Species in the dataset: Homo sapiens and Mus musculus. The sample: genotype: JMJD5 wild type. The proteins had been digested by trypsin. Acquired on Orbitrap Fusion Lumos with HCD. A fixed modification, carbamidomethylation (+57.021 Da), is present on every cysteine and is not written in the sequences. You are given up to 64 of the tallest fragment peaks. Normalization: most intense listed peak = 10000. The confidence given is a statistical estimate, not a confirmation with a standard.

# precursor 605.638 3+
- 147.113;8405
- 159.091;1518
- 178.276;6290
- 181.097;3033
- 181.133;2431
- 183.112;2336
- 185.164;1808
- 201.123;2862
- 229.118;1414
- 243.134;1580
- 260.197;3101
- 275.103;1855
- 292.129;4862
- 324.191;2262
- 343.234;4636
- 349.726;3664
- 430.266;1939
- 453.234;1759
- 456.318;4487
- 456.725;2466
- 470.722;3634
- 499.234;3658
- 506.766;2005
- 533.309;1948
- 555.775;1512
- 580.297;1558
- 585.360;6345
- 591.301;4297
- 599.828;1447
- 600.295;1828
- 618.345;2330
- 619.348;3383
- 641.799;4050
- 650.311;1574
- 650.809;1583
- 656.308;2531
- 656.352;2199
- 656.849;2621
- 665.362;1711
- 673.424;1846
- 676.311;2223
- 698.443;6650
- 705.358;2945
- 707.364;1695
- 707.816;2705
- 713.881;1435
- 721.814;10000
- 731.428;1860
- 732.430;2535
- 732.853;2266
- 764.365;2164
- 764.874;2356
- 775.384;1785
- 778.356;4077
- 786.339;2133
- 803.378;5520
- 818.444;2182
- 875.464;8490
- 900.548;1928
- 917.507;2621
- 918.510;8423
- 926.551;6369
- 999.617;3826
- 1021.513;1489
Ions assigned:
147.113 → y1
260.197 → y2
533.309 → y4
705.358 → y6
818.444 → y7
875.464 → y8
506.766 → y9++
580.297 → y10++
656.308 → b6
803.378 → b7
470.722 → b8++
499.234 → b9++
555.775 → b10++
641.799 → b12++
721.814 → b13++
778.356 → b14++
775.384 → a7
What it could be:
#1 (+43.01)-GAAQREFHGLGDCIIK, probability 0.70
Precursor neutral mass: 1813.892 Da